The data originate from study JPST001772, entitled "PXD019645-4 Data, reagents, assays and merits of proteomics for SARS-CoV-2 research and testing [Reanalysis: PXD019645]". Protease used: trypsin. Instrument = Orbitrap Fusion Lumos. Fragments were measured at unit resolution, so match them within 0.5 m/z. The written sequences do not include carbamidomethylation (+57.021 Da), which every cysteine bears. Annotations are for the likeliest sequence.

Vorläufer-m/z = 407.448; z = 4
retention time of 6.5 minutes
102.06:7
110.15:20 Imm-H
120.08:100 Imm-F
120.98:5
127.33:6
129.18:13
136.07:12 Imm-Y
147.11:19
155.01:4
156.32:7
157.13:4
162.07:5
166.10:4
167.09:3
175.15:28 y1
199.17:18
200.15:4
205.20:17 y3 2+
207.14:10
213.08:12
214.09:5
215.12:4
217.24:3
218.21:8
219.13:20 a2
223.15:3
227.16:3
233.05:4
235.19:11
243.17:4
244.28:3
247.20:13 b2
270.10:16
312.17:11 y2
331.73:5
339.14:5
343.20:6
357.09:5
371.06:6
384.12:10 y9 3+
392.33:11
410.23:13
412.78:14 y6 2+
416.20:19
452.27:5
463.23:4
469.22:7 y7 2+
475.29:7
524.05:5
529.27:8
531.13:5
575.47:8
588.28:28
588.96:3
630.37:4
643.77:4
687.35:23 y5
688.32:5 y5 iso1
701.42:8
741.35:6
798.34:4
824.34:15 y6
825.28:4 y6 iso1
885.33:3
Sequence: VFSSGPDIHYDPHR
Posterior probability: 99%
Modified residues: none | Share of listed intensity explained: 45% | Observed mass: 1625.763 Da